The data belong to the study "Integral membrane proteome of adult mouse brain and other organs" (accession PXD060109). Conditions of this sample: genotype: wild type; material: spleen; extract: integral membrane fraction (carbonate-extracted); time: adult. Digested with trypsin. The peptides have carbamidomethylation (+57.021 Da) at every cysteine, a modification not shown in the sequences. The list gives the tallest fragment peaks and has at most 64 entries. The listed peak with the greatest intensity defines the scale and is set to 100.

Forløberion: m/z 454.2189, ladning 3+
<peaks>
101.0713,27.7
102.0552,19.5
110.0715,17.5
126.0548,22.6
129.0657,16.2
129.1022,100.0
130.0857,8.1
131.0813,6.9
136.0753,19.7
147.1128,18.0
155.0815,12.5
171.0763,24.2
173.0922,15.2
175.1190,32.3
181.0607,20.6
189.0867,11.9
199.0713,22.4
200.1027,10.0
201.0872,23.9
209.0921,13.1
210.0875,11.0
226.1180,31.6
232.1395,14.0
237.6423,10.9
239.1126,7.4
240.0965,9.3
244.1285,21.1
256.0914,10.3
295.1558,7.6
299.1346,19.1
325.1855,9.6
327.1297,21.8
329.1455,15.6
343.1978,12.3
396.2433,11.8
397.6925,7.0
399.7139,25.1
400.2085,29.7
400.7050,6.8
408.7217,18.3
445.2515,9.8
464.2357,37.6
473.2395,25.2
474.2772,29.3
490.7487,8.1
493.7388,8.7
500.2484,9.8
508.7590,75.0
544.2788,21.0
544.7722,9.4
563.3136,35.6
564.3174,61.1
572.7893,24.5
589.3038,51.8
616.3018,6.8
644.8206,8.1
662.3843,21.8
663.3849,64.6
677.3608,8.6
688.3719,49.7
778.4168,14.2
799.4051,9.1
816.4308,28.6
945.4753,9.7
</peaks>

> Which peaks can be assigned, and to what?
175.1190 (y1); 232.1395 (y2); 474.2772 (y4); 237.6423 (y4++); 589.3038 (y5); 295.1558 (y5++); 688.3719 (y6); 816.4308 (y7); 408.7217 (y7++); 945.4753 (y8); 473.2395 (y8++); 508.7590 (y9++); 544.2788 (y10++); 572.7893 (y11++); 616.3018 (y12++); 799.4051 (y7-NH3); 399.7139 (y7-H2O++); 400.2085 (y7-NH3++); 464.2357 (y8-H2O++); 500.2484 (y9-NH3++); 199.0713 (b2-H2O); 256.0914 (b3-H2O); 327.1297 (b4-H2O); 102.0552 (a1); 189.0867 (a2); 129.0657 (internal-GA); 173.0922 (internal-AE-CO); 200.1027 (internal-GAA); 201.0872 (internal-AE); 329.1455 (internal-AEQ); 101.0713 (immonium Q)

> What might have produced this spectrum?
ESGAAEQVDNKGR
How sure: almost certain

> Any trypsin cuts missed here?
Cleavage was missed after K11, for a total of 1.

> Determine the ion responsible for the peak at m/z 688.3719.
The m/z 688.3719 peak is y6, meaning the last 6 residues (VDNKGR), charge 1+.

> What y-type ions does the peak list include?
y1, y2, y4, y5, y6, y7, y8, y9, y10, y11 and y12.